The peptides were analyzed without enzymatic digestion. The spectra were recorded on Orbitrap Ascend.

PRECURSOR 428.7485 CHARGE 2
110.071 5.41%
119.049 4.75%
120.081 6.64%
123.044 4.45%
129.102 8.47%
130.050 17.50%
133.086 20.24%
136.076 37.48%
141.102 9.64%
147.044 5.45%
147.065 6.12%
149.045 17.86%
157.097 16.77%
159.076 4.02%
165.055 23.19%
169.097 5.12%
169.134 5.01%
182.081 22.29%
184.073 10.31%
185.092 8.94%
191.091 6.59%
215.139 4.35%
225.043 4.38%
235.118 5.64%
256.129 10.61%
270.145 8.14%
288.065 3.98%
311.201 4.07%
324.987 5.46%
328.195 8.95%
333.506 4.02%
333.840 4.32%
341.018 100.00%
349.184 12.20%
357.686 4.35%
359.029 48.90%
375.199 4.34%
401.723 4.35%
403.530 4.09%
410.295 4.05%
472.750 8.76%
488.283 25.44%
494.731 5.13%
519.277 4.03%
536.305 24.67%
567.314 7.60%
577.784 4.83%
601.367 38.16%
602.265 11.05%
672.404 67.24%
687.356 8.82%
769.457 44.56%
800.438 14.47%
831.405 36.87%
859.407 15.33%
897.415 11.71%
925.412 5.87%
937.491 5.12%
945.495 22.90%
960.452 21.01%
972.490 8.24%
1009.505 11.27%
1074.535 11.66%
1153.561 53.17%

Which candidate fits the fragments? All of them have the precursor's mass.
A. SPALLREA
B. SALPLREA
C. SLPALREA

Best fit: A

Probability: 0.99
Fragment ions: y6 (672.404), y7 (769.457), y5 (601.367), y4 (488.283), a2 (157.097), b3 (256.129), y6-17^2 (328.195), b2 (185.092), y3 (375.199)